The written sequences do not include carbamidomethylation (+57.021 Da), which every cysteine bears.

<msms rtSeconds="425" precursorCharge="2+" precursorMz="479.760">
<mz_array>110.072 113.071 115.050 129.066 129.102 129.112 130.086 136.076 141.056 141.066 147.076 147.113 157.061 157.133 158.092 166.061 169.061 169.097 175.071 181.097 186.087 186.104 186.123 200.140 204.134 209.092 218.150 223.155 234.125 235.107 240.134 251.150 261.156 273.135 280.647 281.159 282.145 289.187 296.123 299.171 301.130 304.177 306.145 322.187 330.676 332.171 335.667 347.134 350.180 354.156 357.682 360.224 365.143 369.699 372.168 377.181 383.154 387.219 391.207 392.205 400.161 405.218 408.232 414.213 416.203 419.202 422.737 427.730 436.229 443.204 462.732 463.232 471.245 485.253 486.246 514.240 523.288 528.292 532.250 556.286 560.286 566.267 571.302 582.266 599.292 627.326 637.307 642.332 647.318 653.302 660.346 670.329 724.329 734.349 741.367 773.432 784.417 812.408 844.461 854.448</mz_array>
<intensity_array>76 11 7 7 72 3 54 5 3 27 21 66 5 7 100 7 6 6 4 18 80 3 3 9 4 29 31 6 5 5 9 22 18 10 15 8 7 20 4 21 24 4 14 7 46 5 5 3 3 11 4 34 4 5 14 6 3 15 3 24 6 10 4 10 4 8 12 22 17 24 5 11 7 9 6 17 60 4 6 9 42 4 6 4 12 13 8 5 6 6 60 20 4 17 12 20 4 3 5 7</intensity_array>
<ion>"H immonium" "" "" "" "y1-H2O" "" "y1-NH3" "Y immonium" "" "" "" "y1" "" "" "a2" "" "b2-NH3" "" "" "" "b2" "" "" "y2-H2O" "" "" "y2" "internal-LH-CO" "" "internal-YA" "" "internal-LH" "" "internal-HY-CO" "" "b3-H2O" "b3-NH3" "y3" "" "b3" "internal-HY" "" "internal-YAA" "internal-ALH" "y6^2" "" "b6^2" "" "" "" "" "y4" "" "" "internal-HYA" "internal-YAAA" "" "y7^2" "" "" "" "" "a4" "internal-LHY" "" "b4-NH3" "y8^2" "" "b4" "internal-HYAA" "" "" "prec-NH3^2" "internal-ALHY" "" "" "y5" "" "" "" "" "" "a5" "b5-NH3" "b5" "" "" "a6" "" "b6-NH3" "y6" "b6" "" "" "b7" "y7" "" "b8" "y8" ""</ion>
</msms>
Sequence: NALHYAAAK
Estimated probability: 99%
Alternatives: none found
Mods: none
Theoretical neutral mass: 957.5032 Da
Intensity explained: 69%
Species: Chlamydomonas reinhardtii
Residues the ladder does not order: none

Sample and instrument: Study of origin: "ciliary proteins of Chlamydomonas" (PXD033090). The sample was prepared from Chlamydomonas reinhardtii. Conditions of this sample: strain: 21gr (CC-1690, mt+); genotype: wild type; material: cilia. The peptides result from digestion with trypsin. Fragmentation by HCD; spectra measured on Q Exactive HF.